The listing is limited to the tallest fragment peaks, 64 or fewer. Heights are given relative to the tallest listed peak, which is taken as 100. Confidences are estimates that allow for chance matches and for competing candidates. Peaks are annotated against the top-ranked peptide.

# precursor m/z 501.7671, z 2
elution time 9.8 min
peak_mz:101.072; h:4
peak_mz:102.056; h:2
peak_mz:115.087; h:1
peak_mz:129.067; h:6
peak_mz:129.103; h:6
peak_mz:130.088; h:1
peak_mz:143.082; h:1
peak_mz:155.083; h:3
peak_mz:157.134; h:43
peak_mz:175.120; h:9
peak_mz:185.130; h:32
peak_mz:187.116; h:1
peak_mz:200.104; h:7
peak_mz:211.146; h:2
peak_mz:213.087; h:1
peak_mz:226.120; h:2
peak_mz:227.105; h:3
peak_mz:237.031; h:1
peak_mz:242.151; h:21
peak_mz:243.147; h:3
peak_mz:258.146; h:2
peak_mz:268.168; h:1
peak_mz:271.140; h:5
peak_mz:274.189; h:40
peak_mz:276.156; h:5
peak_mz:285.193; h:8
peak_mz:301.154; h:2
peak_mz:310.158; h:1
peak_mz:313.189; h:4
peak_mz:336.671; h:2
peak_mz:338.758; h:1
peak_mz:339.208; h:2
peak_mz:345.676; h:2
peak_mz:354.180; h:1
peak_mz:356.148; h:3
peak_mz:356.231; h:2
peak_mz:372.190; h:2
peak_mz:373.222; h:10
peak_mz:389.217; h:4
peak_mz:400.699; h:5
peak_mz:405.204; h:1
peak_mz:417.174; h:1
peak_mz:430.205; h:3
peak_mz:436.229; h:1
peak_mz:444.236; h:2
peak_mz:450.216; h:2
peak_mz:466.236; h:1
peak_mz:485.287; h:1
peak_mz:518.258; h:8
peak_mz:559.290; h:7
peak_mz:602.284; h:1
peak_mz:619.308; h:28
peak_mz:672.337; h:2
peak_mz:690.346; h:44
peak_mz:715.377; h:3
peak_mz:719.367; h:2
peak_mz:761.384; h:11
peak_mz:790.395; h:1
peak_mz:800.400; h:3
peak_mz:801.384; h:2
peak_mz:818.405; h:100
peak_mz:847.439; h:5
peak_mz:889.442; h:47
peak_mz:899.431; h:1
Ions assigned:
mz,ion
101.072,int. AG-CO
102.056,Imm-E
115.087,int. AA-CO
129.067,int. AG
143.082,int. AA
157.134,a2
175.120,y1
185.130,b2
200.104,int. AGA
242.151,b3
271.140,int. AGAA
274.189,y2
285.193,a4
301.154,y5-H2O^2
310.158,y5^2
313.189,b4
336.671,y6-H2O^2
345.676,y6^2
372.190,y3-NH3
389.217,y3
400.699,y8-H2O^2
518.258,y4
602.284,y5-NH3
619.308,y5
672.337,y6-H2O
690.346,y6
761.384,y7
800.400,y8-H2O
801.384,y8-NH3
818.405,y8
889.442,y9
Hits:
* LAGAATEDVR (99%)
Modified residues: none | Formula: C41H71N13O16 | Intensity explained: 85% | Bonds covered: 9 of 9 | From protein: Efflux RND transporter periplasmic adaptor subunit (C3Y92_16865, A0A4P6HQ36) | Neutral mass: 1001.520 Da | Order not shown by the fragments: none
Probable second peptide in the scan: KKGFEEAGVADPTR, 3+, precursor 502.27. Ions: y3 373.222, y5 559.290, y7 715.377, b8 847.439

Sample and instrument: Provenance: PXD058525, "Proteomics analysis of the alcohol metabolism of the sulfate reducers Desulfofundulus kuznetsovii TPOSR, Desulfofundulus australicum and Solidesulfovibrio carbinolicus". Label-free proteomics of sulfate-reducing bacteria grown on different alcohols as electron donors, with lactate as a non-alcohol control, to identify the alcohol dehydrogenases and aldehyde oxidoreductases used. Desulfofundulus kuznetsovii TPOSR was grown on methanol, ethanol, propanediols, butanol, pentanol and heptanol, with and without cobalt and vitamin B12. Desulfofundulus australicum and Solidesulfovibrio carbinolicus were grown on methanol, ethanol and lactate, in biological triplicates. The sample: material: cells; genotype: wild type; treatment: electron donor: ethanol; dose: 20 mM; medium: sulfate basal medium with cobalt and vitamin B12; time: mid-exponential phase. Cleaved with trypsin. Spectra were recorded on Orbitrap Exploris 480 using HCD fragmentation.